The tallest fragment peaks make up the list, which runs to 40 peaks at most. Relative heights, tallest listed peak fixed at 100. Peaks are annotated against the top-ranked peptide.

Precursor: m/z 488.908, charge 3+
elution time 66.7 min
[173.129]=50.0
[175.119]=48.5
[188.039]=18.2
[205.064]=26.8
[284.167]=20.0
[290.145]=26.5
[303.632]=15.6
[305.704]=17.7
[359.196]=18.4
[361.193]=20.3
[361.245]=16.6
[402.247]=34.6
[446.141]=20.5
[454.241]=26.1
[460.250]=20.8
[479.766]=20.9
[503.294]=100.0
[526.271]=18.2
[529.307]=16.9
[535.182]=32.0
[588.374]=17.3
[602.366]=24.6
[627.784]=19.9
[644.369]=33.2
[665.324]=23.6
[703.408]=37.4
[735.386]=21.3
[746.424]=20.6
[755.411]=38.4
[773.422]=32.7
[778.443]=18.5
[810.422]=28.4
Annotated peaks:
175.119 → y1
402.247 → y4
503.294 → y5
602.366 → y6
703.408 → y7
535.182 → b6
359.196 → int TVTG
Top hit: SGGM(ox)DAVQTVTGGLR
Posterior probability: 0.90
Mods: oxidation on M4 | Molecular formula: C58H101N19O23S | Calculated monoisotopic mass: 1463.7038 Da | Bonds covered: 6 of 14 | Source protein: EH domain-containing protein 4 (Ehd4, Q9EQP2) | Protein positions: 15-29

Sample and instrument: The sample comes from Mus musculus. Digestion enzyme: trypsin. The spectra come from Orbitrap Exploris 480, and fragmentation was by HCD.